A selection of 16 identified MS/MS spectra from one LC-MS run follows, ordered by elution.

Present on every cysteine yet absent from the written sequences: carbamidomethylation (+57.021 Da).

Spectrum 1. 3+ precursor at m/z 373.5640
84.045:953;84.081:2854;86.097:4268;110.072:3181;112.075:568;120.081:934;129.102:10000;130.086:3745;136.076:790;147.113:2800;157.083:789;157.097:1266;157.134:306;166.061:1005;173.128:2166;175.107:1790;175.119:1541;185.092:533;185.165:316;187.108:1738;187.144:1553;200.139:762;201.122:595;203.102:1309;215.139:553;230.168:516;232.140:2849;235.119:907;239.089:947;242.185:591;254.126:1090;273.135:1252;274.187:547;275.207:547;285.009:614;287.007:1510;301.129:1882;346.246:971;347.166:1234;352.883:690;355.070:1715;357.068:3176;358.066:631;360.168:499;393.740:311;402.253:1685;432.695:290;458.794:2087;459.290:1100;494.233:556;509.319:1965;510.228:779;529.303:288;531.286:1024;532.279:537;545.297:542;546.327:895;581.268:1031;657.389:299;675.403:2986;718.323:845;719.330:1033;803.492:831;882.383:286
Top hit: TTLKSELAKK
Conf.: 0.99
Annotated peaks: 147.113 y1 | 275.207 y2 | 346.246 y3 | 230.168 y4++ | 675.403 y6 | 803.492 y7 | 402.253 y7++ | 458.794 y8++ | 509.319 y9++ | 203.102 b2 | 129.102 y1-H2O | 130.086 y1-NH3 | 657.389 y6-H2O | 393.740 y7-NH3++ | 185.092 b2-H2O | 175.107 a2 | 84.045 imm. E-H2O | 84.081 imm. K-NH3 | 86.097 imm. L/I

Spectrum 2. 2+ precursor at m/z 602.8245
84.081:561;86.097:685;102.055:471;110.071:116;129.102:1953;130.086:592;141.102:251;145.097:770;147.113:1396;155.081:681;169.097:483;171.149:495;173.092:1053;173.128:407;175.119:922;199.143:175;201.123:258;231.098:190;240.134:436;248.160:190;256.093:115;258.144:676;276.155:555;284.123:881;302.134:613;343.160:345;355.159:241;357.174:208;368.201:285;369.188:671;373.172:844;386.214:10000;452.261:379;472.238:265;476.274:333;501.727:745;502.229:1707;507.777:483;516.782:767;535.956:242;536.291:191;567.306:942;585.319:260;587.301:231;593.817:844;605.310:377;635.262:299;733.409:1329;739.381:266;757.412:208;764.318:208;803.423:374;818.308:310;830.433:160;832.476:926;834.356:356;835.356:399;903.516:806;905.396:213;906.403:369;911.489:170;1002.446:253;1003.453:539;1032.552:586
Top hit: ATEAVKETVEK
Conf.: 0.99
Annotated peaks: 147.113 y1 | 276.155 y2 | 476.274 y4 | 605.310 y5 | 733.409 y6 | 832.476 y7 | 903.516 y8 | 452.261 y8++ | 1032.552 y9 | 516.782 y9++ | 567.306 y10++ | 173.092 b2 | 302.134 b3 | 373.172 b4 | 472.238 b5 | 830.433 b8 | 129.102 y1-H2O | 130.086 y1-NH3 | 258.144 y2-H2O | 587.301 y5-H2O | 507.777 y9-H2O++ | 155.081 b2-H2O | 284.123 b3-H2O | 355.159 b4-H2O | 911.489 b9-H2O | 145.097 a2 | 593.817 p-H2O++ | 84.081 imm. K-NH3 | 102.055 imm. E

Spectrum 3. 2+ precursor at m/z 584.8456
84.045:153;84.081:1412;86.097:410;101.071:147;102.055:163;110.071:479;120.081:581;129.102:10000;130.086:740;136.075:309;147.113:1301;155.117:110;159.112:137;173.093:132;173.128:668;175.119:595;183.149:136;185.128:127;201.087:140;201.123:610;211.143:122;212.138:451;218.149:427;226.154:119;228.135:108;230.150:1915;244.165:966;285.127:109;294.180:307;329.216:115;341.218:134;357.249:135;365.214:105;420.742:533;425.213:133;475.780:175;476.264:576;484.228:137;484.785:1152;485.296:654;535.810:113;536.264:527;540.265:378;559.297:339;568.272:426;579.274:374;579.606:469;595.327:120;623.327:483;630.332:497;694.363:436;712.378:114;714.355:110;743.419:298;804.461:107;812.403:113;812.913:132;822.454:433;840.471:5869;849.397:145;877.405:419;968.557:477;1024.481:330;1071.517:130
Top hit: VTKPLAGHFAK
Conf.: 0.99
Annotated peaks: 147.113 y1 | 218.149 y2 | 365.214 y3 | 559.297 y5 | 630.332 y6 | 743.419 y7 | 840.471 y8 | 420.742 y8++ | 968.557 y9 | 484.785 y9++ | 201.123 b2 | 329.216 b3 | 804.461 b8 | 129.102 y1-H2O | 130.086 y1-NH3 | 173.128 a2 | 623.327 internal PLAGHF | 84.081 imm. K-NH3 | 86.097 imm. L/I | 110.071 imm. H | 120.081 imm. F

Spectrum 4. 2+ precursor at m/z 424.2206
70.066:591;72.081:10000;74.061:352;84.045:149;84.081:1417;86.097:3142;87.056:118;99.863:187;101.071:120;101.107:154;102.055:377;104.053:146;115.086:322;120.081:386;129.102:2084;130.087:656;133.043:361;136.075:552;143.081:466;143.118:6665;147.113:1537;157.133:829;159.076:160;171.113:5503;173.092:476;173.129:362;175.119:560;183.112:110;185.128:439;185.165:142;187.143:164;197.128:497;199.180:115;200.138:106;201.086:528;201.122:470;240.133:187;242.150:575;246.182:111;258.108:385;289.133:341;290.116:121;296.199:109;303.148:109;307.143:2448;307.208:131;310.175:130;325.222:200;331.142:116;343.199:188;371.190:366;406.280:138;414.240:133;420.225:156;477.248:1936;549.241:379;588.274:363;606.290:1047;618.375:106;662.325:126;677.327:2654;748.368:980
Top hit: VAAEGLCK
Conf.: 0.99
Annotated peaks: 147.113 y1 | 307.143 y2 | 420.225 y3 | 477.248 y4 | 606.290 y5 | 677.327 y6 | 748.368 y7 | 171.113 b2 | 242.150 b3 | 371.190 b4 | 129.102 y1-H2O | 130.087 y1-NH3 | 289.133 y2-H2O | 290.116 y2-NH3 | 588.274 y5-H2O | 143.118 a2 | 343.199 a4 | 115.086 internal AA-CO | 143.081 internal AA | 173.092 internal AE-CO | 201.086 internal AE | 258.108 internal AEG | 331.142 internal GLC | 72.081 imm. V | 84.045 imm. E-H2O | 84.081 imm. K-NH3 | 86.097 imm. L/I | 101.107 imm. K | 102.055 imm. E | 133.043 imm. C(cam)

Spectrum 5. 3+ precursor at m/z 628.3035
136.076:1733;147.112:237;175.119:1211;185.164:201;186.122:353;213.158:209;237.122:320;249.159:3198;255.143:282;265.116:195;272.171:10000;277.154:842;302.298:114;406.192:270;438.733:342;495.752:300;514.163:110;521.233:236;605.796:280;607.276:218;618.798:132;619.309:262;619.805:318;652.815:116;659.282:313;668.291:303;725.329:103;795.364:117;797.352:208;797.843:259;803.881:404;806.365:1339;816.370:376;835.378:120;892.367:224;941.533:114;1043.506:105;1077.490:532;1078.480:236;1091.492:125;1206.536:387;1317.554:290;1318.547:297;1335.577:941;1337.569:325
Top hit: YIEEGKDQQGKGYDPR
Conf.: 0.90
Annotated peaks: 175.119 y1 | 272.171 y2 | 607.276 y5 | 803.881 y14++ | 277.154 b2 | 406.192 b3 | 835.378 b7 | 1091.492 b9 | 806.365 b14++ | 255.143 y2-NH3 | 795.364 y14-NH3++ | 797.352 b14-H2O++ | 797.843 b14-NH3++ | 249.159 a2 | 186.122 internal GK | 136.076 imm. Y

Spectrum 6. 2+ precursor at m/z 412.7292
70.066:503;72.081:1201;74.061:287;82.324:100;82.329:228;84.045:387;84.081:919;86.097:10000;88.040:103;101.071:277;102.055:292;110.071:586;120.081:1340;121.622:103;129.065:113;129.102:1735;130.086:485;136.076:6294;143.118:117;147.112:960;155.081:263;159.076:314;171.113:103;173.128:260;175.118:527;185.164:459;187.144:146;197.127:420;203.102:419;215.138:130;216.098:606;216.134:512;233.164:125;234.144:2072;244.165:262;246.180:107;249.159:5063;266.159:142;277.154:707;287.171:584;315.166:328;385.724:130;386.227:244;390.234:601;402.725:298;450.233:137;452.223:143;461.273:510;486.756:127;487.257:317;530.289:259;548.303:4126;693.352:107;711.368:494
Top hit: LYSAGVSK
Conf.: 0.99
Annotated peaks: 147.112 y1 | 234.144 y2 | 390.234 y4 | 461.273 y5 | 548.303 y6 | 711.368 y7 | 277.154 b2 | 129.102 y1-H2O | 130.086 y1-NH3 | 216.134 y2-H2O | 530.289 y6-H2O | 693.352 y7-H2O | 249.159 a2 | 101.071 internal AG-CO | 129.065 internal AG | 159.076 internal SA | 216.098 internal SAG | 315.166 internal SAGV | 72.081 imm. V | 84.081 imm. K-NH3 | 86.097 imm. L/I | 136.076 imm. Y

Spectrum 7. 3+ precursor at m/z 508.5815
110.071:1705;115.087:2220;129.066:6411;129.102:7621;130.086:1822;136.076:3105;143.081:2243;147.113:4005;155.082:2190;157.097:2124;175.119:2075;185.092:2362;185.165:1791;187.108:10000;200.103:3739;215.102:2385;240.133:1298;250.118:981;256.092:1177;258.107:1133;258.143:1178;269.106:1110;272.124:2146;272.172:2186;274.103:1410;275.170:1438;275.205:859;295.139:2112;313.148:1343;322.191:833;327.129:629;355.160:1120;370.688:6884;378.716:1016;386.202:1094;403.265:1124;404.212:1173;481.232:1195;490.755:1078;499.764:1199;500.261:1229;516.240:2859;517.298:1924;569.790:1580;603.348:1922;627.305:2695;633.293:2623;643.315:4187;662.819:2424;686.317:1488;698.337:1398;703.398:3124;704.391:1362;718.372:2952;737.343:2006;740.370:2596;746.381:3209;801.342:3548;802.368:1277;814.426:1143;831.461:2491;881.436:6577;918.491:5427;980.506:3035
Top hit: GAAADGTVYDAEGAKK
Conf.: 0.99
Annotated peaks: 147.113 y1 | 275.205 y2 | 403.265 y4 | 603.348 y6 | 718.372 y7 | 881.436 y8 | 980.506 y9 | 490.755 y9++ | 569.790 y11++ | 627.305 y12++ | 662.819 y13++ | 698.337 y14++ | 129.066 b2 | 200.103 b3 | 129.102 y1-H2O | 130.086 y1-NH3 | 258.143 y5-NH3++ | 256.092 internal DGT-H2O | 258.107 internal AAD | 274.103 internal DGT | 386.202 internal EGAK | 136.076 imm. Y

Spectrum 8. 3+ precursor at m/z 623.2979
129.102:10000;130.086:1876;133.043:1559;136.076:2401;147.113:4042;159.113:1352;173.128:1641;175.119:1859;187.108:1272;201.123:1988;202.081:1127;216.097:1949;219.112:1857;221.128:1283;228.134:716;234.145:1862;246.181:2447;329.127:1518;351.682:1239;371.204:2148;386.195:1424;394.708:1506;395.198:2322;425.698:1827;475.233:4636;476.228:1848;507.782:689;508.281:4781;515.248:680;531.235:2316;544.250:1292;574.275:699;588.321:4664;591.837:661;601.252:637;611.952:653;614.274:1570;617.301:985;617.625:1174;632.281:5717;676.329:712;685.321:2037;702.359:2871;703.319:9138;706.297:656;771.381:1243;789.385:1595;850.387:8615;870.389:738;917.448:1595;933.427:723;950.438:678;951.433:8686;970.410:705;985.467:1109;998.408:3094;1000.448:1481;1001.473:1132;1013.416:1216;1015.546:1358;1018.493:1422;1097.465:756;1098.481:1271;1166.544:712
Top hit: KCSVINSQTFATCHSK
Conf.: 0.99
Annotated peaks: 147.113 y1 | 234.145 y2 | 371.204 y3 | 531.235 y4 | 632.281 y5 | 703.319 y6 | 850.387 y7 | 425.698 y7++ | 951.433 y8 | 476.228 y8++ | 870.389 y15++ | 475.233 b4 | 588.321 b5 | 702.359 b6 | 351.682 b6++ | 789.385 b7 | 395.198 b7++ | 917.448 b8 | 1018.493 b9 | 129.102 y1-H2O | 130.086 y1-NH3 | 614.274 y5-H2O | 933.427 y8-H2O | 771.381 b7-H2O | 386.195 b7-H2O++ | 1001.473 b9-NH3 | 574.275 b10-H2O++ | 617.301 p-H2O+++ | 617.625 p-NH3+++ | 159.113 internal SV-CO | 187.108 internal SV | 202.081 internal NS | 216.097 internal SQ | 219.112 internal FA | 228.134 internal IN | 133.043 imm. C(cam)

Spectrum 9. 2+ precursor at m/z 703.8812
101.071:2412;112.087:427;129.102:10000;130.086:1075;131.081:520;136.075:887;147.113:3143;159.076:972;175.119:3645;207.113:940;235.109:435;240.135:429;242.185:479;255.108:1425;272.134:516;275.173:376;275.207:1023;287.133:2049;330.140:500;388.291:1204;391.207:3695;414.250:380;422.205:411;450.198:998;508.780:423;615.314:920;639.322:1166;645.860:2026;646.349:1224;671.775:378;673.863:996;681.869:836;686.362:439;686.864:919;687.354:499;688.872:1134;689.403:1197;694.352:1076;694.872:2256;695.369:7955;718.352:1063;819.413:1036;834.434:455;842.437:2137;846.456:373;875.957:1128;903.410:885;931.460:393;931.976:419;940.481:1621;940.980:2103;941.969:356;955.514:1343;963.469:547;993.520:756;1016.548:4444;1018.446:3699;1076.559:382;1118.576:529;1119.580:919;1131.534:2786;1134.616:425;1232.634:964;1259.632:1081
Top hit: SFRPTEKFPAAR
Conf.: 0.98
Annotated peaks: 175.119 y1 | 414.250 y4 | 689.403 y6 | 1016.548 y9 | 508.780 y9++ | 235.109 b2 | 391.207 b3 | 718.352 b6 | 846.456 b7 | 993.520 b8 | 1232.634 b11 | 207.113 a2 | 694.872 p-H2O++ | 695.369 p-NH3++ | 240.135 internal PAA | 112.087 imm. R-NH3
Further peaks fit a co-eluting peptide: DRPIYEEDLKK (2+), giving 147.113 y1 | 272.134 b2 | 275.207 y2 | 388.291 y3 | 1018.446 b8 | 1131.534 b9 | 1259.632 b10

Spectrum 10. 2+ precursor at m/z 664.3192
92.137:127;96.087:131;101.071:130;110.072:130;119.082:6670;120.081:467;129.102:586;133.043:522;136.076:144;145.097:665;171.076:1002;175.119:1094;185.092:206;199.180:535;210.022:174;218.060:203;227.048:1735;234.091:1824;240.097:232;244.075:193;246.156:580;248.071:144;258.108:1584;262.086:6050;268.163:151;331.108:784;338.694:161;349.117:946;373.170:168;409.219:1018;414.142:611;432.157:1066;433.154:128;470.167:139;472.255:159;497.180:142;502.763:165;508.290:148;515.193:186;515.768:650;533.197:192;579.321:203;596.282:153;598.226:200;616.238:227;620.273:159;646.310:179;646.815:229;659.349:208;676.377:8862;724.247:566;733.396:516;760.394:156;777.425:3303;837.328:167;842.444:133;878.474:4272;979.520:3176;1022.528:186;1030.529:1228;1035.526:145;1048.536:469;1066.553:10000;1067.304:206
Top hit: TCSTTTPAVYAR
Conf.: 0.99
Annotated peaks: 175.119 y1 | 246.156 y2 | 409.219 y3 | 508.290 y4 | 579.321 y5 | 676.377 y6 | 338.694 y6++ | 777.425 y7 | 878.474 y8 | 979.520 y9 | 1066.553 y10 | 262.086 b2 | 349.117 b3 | 659.349 y6-NH3 | 760.394 y7-NH3 | 1048.536 y10-H2O | 244.075 b2-H2O | 331.108 b3-H2O | 432.157 b4-H2O | 533.197 b5-H2O | 234.091 a2 | 248.071 internal CS | 133.043 imm. C(cam) | 136.076 imm. Y

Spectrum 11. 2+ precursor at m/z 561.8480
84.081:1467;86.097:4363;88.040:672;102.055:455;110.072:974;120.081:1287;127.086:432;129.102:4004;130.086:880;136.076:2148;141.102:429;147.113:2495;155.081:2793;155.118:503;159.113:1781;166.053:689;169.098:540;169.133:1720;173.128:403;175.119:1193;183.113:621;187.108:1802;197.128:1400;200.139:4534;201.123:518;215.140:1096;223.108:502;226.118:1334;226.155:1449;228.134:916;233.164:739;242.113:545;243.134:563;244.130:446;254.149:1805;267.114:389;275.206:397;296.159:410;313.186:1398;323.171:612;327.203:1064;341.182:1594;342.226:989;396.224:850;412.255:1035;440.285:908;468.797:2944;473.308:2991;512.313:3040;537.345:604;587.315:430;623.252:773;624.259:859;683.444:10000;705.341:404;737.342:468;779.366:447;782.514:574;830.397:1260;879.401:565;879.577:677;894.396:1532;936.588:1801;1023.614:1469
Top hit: VSGPVPLPTKK
Conf.: 0.99
Annotated peaks: 147.113 y1 | 275.206 y2 | 473.308 y4 | 683.444 y6 | 342.226 y6++ | 782.514 y7 | 440.285 y8++ | 936.588 y9 | 468.797 y9++ | 1023.614 y10 | 512.313 y10++ | 187.108 b2 | 244.130 b3 | 341.182 b4 | 129.102 y1-H2O | 130.086 y1-NH3 | 169.098 b2-H2O | 226.118 b3-H2O | 323.171 b4-H2O | 159.113 a2 | 313.186 a4 | 127.086 internal GP-CO | 155.081 internal GP | 169.133 internal PV-CO | 197.128 internal PV | 242.113 internal SGP | 254.149 internal GPV | 327.203 internal PTK | 84.081 imm. K-NH3 | 86.097 imm. L/I

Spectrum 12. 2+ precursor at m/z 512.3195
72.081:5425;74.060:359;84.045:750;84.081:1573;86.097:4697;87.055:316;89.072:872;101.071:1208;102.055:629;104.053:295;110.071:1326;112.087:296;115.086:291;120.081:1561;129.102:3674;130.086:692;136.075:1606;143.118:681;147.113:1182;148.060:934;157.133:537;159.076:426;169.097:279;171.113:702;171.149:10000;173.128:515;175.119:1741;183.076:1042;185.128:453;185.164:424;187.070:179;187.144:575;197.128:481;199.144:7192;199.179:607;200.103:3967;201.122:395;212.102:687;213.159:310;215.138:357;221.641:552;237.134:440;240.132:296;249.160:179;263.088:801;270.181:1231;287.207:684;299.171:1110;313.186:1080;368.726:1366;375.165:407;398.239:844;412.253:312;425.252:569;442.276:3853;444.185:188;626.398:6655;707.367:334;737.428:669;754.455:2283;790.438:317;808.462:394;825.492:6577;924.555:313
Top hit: VVAQIAPAVR
Conf.: 0.99
Annotated peaks: 175.119 y1 | 442.276 y4 | 626.398 y6 | 754.455 y7 | 825.492 y8 | 924.555 y9 | 199.144 b2 | 270.181 b3 | 398.239 b4 | 425.252 y4-NH3 | 737.428 y7-NH3 | 808.462 y8-NH3 | 171.149 a2 | 143.118 internal VA-CO | 157.133 internal IA-CO | 169.097 internal AP | 171.113 internal VA | 185.128 internal IA | 200.103 internal AQ | 240.132 internal APA | 299.171 internal VAQ | 313.186 internal AQI | 412.253 internal VAQI | 72.081 imm. V | 84.045 imm. Q-NH3 | 86.097 imm. L/I | 101.071 imm. Q | 112.087 imm. R-NH3

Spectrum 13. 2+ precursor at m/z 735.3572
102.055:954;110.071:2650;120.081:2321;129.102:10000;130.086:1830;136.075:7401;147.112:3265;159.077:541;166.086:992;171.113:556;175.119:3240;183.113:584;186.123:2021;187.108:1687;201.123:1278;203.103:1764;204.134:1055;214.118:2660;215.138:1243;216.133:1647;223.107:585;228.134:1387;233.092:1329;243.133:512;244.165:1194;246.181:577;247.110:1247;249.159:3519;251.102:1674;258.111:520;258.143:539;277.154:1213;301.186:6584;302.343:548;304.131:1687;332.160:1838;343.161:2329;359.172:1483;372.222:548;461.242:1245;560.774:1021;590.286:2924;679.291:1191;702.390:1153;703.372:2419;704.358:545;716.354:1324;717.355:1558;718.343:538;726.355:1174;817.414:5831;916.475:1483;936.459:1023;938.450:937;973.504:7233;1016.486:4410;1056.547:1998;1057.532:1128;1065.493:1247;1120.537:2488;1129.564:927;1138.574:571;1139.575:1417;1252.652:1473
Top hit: YSVM[+15.9949]GVNIENTAR
Conf.: 0.99
Annotated peaks: 175.119 y1 | 461.242 y4 | 590.286 y5 | 703.372 y6 | 817.414 y7 | 916.475 y8 | 973.504 y9 | 1120.537 y10 | 560.774 y10++ | 251.102 b2 | 1056.547 y10-CH4SO | 233.092 b2-H2O | 332.160 b3-H2O | 223.107 a2 | 726.355 p-H2O++ | 304.131 internal VM[+15.9949]G | 102.055 imm. E | 136.075 imm. Y

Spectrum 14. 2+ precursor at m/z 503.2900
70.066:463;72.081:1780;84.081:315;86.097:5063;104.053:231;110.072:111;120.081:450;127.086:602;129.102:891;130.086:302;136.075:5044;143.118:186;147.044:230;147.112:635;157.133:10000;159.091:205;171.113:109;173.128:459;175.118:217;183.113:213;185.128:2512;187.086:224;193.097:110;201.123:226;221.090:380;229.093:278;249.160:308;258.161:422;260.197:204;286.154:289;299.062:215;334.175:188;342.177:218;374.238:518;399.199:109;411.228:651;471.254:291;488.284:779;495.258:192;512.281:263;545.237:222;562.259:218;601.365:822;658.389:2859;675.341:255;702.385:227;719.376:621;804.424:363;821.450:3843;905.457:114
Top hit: AIYGLNNLK
Conf.: 0.99
Annotated peaks: 147.112 y1 | 260.197 y2 | 374.238 y3 | 488.284 y4 | 601.365 y5 | 658.389 y6 | 821.450 y7 | 411.228 y7++ | 185.128 b2 | 129.102 y1-H2O | 130.086 y1-NH3 | 471.254 y4-NH3 | 804.424 y7-NH3 | 157.133 a2 | 143.118 internal GL-CO | 171.113 internal GL | 193.097 internal YG-CO | 221.090 internal YG | 229.093 internal NN | 334.175 internal IYG | 342.177 internal LNN | 399.199 internal GLNN | 84.081 imm. K-NH3 | 86.097 imm. L/I | 136.075 imm. Y

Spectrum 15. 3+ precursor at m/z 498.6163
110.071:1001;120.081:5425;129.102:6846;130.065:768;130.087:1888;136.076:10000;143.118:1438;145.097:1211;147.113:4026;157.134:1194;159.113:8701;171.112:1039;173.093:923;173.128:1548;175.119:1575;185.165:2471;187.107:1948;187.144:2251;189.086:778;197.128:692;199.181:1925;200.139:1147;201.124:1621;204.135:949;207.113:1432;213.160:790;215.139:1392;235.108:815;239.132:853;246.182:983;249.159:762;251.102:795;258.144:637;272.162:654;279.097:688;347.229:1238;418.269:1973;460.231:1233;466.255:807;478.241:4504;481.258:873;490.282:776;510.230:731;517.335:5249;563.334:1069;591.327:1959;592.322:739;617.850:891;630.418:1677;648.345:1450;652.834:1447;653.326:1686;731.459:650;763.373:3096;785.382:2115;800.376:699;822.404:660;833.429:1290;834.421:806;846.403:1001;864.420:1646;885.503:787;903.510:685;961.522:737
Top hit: RYASIGDTIVATVK
Conf.: 0.99
Annotated peaks: 147.113 y1 | 246.182 y2 | 347.229 y3 | 418.269 y4 | 517.335 y5 | 630.418 y6 | 903.510 y9 | 478.241 b4 | 591.327 b5 | 648.345 b6 | 763.373 b7 | 864.420 b8 | 129.102 y1-H2O | 130.087 y1-NH3 | 201.124 y4-NH3++ | 885.503 y9-H2O | 460.231 b4-H2O | 846.403 b8-H2O | 563.334 a5 | 143.118 internal IG-CO | 145.097 internal AT-CO | 171.112 internal IG | 173.093 internal AT | 185.165 internal IV-CO | 187.144 internal TI-CO | 197.128 internal TI-H2O | 207.113 internal YA-CO | 213.160 internal IV | 215.139 internal TI | 235.108 internal YA | 258.144 internal SIG | 272.162 internal ASI | 136.076 imm. Y

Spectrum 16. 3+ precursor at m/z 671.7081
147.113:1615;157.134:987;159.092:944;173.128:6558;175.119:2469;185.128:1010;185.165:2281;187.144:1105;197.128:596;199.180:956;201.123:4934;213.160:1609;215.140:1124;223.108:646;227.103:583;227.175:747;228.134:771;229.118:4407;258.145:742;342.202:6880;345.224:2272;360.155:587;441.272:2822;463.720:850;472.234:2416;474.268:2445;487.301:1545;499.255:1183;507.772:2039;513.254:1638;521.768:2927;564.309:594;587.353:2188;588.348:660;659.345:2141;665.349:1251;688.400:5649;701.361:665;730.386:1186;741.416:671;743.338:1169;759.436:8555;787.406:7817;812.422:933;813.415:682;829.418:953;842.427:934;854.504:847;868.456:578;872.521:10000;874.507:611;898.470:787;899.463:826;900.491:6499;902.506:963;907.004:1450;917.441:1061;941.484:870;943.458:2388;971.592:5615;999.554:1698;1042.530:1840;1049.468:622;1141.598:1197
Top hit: SLGSNNKQNVVLATIEGLR
Conf.: 0.99
Annotated peaks: 175.119 y1 | 345.224 y3 | 474.268 y4 | 587.353 y5 | 688.400 y6 | 759.436 y7 | 872.521 y8 | 971.592 y9 | 907.004 y17++ | 201.123 b2 | 258.145 b3 | 701.361 b7 | 829.418 b8 | 943.458 b9 | 472.234 b9++ | 1042.530 b10 | 521.768 b10++ | 1141.598 b11 | 854.504 y8-H2O | 463.720 b9-NH3++ | 513.254 b10-NH3++ | 173.128 a2 | 157.134 internal LA-CO | 185.128 internal LA | 185.165 internal VL-CO | 187.144 internal TI-CO | 197.128 internal TI-H2O | 213.160 internal VL | 215.140 internal TI

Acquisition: Protein digestion was performed with trypsin.